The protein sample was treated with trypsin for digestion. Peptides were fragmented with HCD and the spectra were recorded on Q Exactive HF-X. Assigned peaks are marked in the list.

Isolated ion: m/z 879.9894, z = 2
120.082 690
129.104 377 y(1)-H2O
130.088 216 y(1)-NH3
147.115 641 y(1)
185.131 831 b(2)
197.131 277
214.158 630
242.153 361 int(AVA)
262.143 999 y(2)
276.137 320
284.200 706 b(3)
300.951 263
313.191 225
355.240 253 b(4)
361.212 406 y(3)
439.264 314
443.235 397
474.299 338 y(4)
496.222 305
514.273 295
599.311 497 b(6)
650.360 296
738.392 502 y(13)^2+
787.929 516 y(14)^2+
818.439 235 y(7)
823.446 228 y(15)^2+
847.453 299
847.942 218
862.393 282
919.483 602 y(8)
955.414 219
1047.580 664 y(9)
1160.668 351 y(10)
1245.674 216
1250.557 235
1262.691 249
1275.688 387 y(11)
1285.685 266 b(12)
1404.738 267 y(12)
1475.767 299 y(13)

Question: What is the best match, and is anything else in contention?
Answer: LAVAEDIKTTQDLVDK - near certain

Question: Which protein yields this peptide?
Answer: Acyl carrier protein (acpP, A0AB35FXN4, Leuconostoc gelidum), residues 57 to 72 (shared; other genes: 1).

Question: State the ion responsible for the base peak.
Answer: The peak at m/z 262.143 belongs to y(2), i.e. the last 2 residues (DK), charge 1+.